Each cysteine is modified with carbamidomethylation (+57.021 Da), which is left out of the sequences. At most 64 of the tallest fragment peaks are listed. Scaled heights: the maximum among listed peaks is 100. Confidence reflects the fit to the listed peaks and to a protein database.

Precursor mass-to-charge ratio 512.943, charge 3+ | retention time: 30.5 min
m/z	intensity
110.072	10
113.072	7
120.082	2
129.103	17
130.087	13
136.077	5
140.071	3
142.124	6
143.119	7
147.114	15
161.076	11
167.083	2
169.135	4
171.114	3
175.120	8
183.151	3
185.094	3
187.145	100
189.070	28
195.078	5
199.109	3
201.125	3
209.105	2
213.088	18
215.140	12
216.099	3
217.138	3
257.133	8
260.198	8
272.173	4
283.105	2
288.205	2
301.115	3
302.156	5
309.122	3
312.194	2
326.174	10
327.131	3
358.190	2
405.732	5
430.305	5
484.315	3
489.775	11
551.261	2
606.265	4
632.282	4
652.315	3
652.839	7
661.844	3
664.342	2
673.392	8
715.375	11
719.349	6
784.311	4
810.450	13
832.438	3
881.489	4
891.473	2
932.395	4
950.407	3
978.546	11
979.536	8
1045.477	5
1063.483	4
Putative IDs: {"TIETNPAHNEGIIK": "99%"}
Modifications: none
Chemical formula: C66H109N19O23
Monoisotopic mass: 1535.7944 Da
Intensity explained: 58%
Bond coverage: 9 of 13
Order not fixed by the main ion series: T1-I2, E3-N5, N9-E10
Peak labels:
147.114	y(1)+
260.198	y(2)+
187.145	y(3)++
430.305	y(4)+
673.392	y(6)+
810.450	y(7)+
405.732	y(7)++
881.489	y(8)+
978.546	y(9)+
489.775	y(9)++
661.844	y(12)++
215.140	b(2)+
129.103	y(1)-H2O+
130.087	y(1)-NH3+
652.839	y(12)-H2O++
326.174	b(3)-H2O+
143.119	int(GI-CO)
171.114	int(GI)
209.105	int(AH)
216.099	int(TN)
283.105	int(NEG-H2O)
301.115	int(NEG)
606.265	int(PAHNEG)
110.072	immonium H

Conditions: Species: Homo sapiens. For these spectra the fragmentation method was HCD.